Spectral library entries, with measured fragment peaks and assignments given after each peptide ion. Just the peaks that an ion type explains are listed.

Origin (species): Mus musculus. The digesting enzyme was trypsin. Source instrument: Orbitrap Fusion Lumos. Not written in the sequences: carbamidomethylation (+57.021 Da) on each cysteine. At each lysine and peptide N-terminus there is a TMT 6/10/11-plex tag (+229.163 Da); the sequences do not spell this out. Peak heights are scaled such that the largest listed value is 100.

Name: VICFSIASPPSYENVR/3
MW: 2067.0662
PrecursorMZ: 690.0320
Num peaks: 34
120.081 81 Imm-F
133.043 22 Imm-C(cam)
136.076 10 Imm-Y
157.098 18 SP-CO internal
167.082 10 SP-H2O internal
175.119 57 y1
185.092 13 SP internal
230.171 98 whole tag
282.146 8 SPP internal
301.244 16 a1
329.239 44 b1
388.231 19 y3
432.715 22 y7^2+
442.324 72 b2
481.242 15 y8^2+
574.359 15 a3
602.355 88 b3
680.337 17 y5
721.428 18 a4
749.423 50 b4
767.370 39 y6
808.461 17 a5
818.445 79 b5-H2O
836.455 89 b5
847.396 9 y7-NH3
864.422 100 y7
921.544 8 a6
931.529 11 b6-H2O
944.449 17 y8-NH3
949.539 15 b6
961.475 64 y8
1020.574 11 b7
1048.506 30 y9
1119.543 23 y10
Match probability: 99%

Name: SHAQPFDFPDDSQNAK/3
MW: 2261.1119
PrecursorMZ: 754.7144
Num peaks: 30
120.081 19 Imm-F
185.093 7 PD-CO internal
213.087 10 PD internal
217.134 21 PF-CO internal
227.635 15 b2^2+
230.171 100 whole tag
245.129 7 PF internal
317.203 16 b1
327.183 38 b4^2+
328.115 18 PDD internal
360.156 48 PFD internal
376.276 54 y1
415.146 6 PDDS internal
426.267 14 a2
436.251 6 b2-H2O
447.313 28 y2
454.262 49 b2
497.304 15 a3
506.757 10 b7^2+
525.299 62 b3
561.357 29 y3
625.363 23 a4
653.357 77 b4
672.383 14 y4-NH3
689.414 9 y4
776.447 14 y5
891.472 8 y6
1006.501 8 y7
1012.507 15 b7
1103.552 15 y8
Match probability: 99%

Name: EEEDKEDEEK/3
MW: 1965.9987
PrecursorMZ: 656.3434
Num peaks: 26
230.171 100 whole tag
331.219 15 a1
359.213 19 b1
376.276 28 y1
460.261 6 a2
487.309 4 y2-H2O
488.256 18 b2
505.319 19 y2
589.305 6 a3
602.336 7 EDK internal
609.817 6 b6^2+
616.349 6 y3-H2O
617.298 13 b3
618.348 37 y6^2+
634.361 42 y3
650.339 5 precursor-H2O^3+
667.330 37 b7^2+
675.862 5 y7^2+
731.852 5 b8^2+
732.325 51 b4
740.384 6 y8^2+
749.388 16 y4
796.373 9 b9^2+
804.901 11 y9^2+
860.421 12 y5-H2O
878.431 13 y5
Match probability: 99%

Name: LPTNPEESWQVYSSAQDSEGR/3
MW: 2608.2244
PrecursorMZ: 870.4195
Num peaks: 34
136.076 30 Imm-Y
158.093 10 y1-NH3
159.092 100 Imm-W
175.119 35 y1
199.108 12 PT internal
215.114 7 y2-NH3
227.103 25 PE internal
230.170 98 whole tag
232.140 19 y2
246.124 9 SW-CO internal
274.119 10 SW internal
313.150 8 PTN internal
315.145 14 WQ internal
315.260 18 a1
343.255 59 b1
356.146 14 PEE internal
448.215 35 y4
541.355 11 b3
563.243 8 y5
627.403 14 a4
637.387 7 b4-H2O
655.398 97 b4
762.338 14 y7
849.370 18 y8
853.503 8 a6
881.495 15 b6
936.401 33 y9
1010.536 24 b7
1079.556 19 b8-H2O
1097.565 24 b8
1099.465 35 y10
1198.527 9 y11
1199.537 11 y11 M+1
1326.593 10 y12
Match probability: 99%